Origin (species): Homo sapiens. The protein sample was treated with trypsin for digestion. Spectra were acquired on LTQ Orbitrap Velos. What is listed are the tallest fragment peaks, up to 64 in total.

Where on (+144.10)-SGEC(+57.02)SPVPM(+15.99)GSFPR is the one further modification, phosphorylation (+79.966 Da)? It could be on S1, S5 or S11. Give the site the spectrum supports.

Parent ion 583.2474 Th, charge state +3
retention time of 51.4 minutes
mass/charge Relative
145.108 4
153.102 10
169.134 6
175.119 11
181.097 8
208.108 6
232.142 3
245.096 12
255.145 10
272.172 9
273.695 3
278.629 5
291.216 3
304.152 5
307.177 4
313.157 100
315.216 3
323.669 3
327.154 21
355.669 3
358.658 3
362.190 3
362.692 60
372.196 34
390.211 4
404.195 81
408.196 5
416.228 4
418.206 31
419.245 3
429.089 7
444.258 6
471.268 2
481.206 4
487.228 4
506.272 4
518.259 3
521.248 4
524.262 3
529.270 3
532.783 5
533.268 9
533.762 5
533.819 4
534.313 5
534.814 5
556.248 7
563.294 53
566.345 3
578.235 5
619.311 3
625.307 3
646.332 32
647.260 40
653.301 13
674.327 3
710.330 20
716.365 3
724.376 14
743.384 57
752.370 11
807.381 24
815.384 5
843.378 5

A modification at S5 accounts for b(1) at 232.142, b(3) at 418.206 and b(4) at 578.235, whereas one at S1 does not. Looking at y(7)++ at 404.195, y(5) at 563.294 and y(7) at 807.381, the match is with S5, not with S11. Result: site S5, (+144.10)-SGEC(+57.02)S(+79.97)PVPM(+15.99)GSFPR.

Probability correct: 99%
Labelled peaks:
145.11: tag ion
175.12: y(1)
232.14: b(1)
255.15: y(2)-NH3
272.17: y(2)
323.67: y(6)-CH4SO++
355.67: y(6)++
372.20: y(7)-CH4SO++
390.21: a(3)
404.20: y(7)++
418.21: b(3)
506.27: y(4)
563.29: y(5)
578.24: b(4)
646.33: y(6)-CH4SO
647.26: b(5)-H3PO4
710.33: y(6)
743.38: y(7)-CH4SO
807.38: y(7)
843.38: b(7)-H3PO4